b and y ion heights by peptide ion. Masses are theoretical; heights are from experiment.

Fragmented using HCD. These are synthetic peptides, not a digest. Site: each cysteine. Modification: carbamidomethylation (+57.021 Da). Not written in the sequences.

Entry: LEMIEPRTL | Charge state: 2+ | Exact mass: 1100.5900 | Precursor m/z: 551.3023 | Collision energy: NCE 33
m/z, Relative, Annotation
486.303, 100, y4
243.134, 80, b2
859.471, 77, y7
728.430, 44, y6
615.346, 42, y5
988.513, 16, y8
374.174, 14, b3
970.503, 4, b8
389.251, 2, y3
$$$$

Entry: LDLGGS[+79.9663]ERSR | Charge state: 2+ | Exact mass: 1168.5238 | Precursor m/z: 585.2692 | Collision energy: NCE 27
m/z, Relative, Annotation
471.214, 100, y8^2
229.118, 22, b2
828.336, 22, y7
528.727, 21, y9^2
414.672, 17, y7^2
547.295, 15, y4
941.420, 14, y8
175.119, 10, y1
418.252, 10, y3
262.151, 6, y2
342.202, 6, b3
771.315, 6, y6
399.224, 4, b4
714.293, 4, y5
1056.447, 4, y9
$$$$

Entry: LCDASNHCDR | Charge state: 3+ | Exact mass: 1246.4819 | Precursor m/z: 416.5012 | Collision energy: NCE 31
m/z, Relative, Annotation
567.706, 100, y9^2
487.691, 73, y8^2
175.119, 63, y1
450.177, 61, y3
430.177, 58, y7^2
788.310, 55, y6
587.235, 45, y4
859.348, 38, y7
294.121, 34, y4^2
394.659, 34, y6^2
701.278, 30, y5
351.143, 14, y5^2
479.679, 14, b8^2
974.374, 13, y8
290.146, 6, y2
274.122, 5, b2
$$$$

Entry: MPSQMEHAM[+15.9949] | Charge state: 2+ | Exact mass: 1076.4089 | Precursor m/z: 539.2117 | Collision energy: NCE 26
m/z, Relative, Annotation
473.691, 100, y8^2
849.323, 31, y7
946.376, 31, y8
634.232, 11, y5
166.053, 8, y1
229.101, 7, b2
237.090, 7, y2
762.291, 6, y6
425.165, 5, y7^2
456.689, 5, b8^2
503.192, 5, y4
841.333, 5, b7
912.370, 5, b8
374.149, 4, y3
421.170, 4, b7^2
316.133, 3, b3
444.191, 3, b4
575.232, 2, b5
704.274, 2, b6
$$$$

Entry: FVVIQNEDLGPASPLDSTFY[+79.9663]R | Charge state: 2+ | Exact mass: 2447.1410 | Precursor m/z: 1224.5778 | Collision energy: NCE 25
m/z, Relative, Annotation
1078.460, 100, y8
1390.604, 74, y12
1333.582, 65, y11
1165.493, 47, y9
1058.552, 42, b9
346.213, 35, b3
1115.573, 32, b10
753.297, 28, y5
945.468, 26, b8
1051.975, 25, y18^2
868.324, 20, y6
830.441, 17, b7
459.297, 16, b4
247.144, 15, b2
587.355, 15, b5
418.149, 14, y2
1283.663, 14, b12
1370.695, 14, b13
565.217, 12, y3
1503.688, 12, y13
666.265, 11, y4
995.433, 11, y17^2
175.119, 10, y1
1618.715, 10, y14
701.398, 9, b6
1101.509, 8, y19^2
1236.530, 7, y10
981.408, 4, y7
931.404, 3, y16^2
1861.800, 3, y16
1747.757, 2, y15
$$$$

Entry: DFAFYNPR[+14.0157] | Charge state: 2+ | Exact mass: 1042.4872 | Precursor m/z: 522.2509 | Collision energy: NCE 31
m/z, Relative, Annotation
781.399, 100, y6
710.362, 84, y5
563.294, 78, y4
263.103, 76, b2
334.140, 31, b3
400.230, 19, y3
286.187, 13, y2
189.135, 4, y1
355.685, 2, y5^2
$$$$

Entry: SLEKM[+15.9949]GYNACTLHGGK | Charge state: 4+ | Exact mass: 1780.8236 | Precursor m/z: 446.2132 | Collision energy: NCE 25
m/z, Relative, Annotation
527.910, 100, y14^3
479.232, 46, y9^2
201.123, 42, b2
422.211, 35, y8^2
612.346, 32, y6
772.377, 27, y7
484.896, 21, y13^3
662.792, 20, y12^2
386.692, 19, y7^2
398.215, 18, y4
261.156, 14, y3
565.604, 14, y15^3
589.275, 12, y11^2
511.299, 11, y5
662.318, 11, b6
843.414, 8, y8
147.113, 6, y1
413.194, 5, b7^2
204.134, 2, y2
306.677, 2, y6^2
470.216, 2, b8^2
505.734, 2, b9^2
560.764, 2, y10^2
605.296, 2, b5
825.381, 2, b7
199.611, 1, y4^2
330.166, 1, b3
$$$$

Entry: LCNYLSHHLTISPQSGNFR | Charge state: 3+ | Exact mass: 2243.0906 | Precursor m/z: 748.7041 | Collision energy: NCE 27
m/z, Relative, Annotation
805.395, 100, y7
985.995, 91, y17^2
892.427, 66, y8
403.201, 65, y7^2
620.301, 45, b10^2
720.359, 43, b12^2
274.122, 41, b2
1106.559, 38, y10
1005.511, 30, y9
847.442, 28, y15^2
676.843, 24, b11^2
928.974, 24, y16^2
569.777, 20, b9^2
580.284, 20, y5
1066.010, 20, y18^2
446.717, 19, y8^2
790.900, 19, y14^2
513.235, 15, b8^2
747.384, 15, y13^2
388.165, 12, b3
678.855, 12, y12^2
708.342, 11, y6
1219.643, 11, y11
551.228, 9, b4
1025.462, 9, b8
664.312, 8, b5
493.252, 7, y4
175.119, 5, y1
1352.678, 5, b11
876.430, 4, b15^2
888.403, 4, b7
1138.546, 4, b9
1356.702, 4, y12
1439.710, 4, b12
1035.497, 3, b18^2
$$$$

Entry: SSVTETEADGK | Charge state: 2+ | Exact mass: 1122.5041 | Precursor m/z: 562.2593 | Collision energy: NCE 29
m/z, Relative, Annotation
850.379, 100, y8
749.331, 36, y7
620.289, 27, y6
949.447, 22, y9
175.071, 20, b2
204.134, 10, y2
519.241, 10, y5
375.187, 9, b4
390.198, 8, y4
147.113, 5, y1
274.140, 5, b3
425.693, 4, y8^2
475.227, 4, y9^2
$$$$

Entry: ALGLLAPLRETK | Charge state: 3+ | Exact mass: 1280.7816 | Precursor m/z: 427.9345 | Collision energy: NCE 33
m/z, Relative, Annotation
743.441, 100, y6
814.478, 46, y7
372.224, 42, y6^2
185.128, 23, b2
927.562, 20, y8
407.743, 19, y7^2
549.338, 12, y10^2
242.150, 11, b3
248.160, 11, y2
464.285, 10, y8^2
646.388, 6, y5
355.234, 5, b4
147.113, 4, y1
533.304, 3, y4
520.827, 2, y9^2
$$$$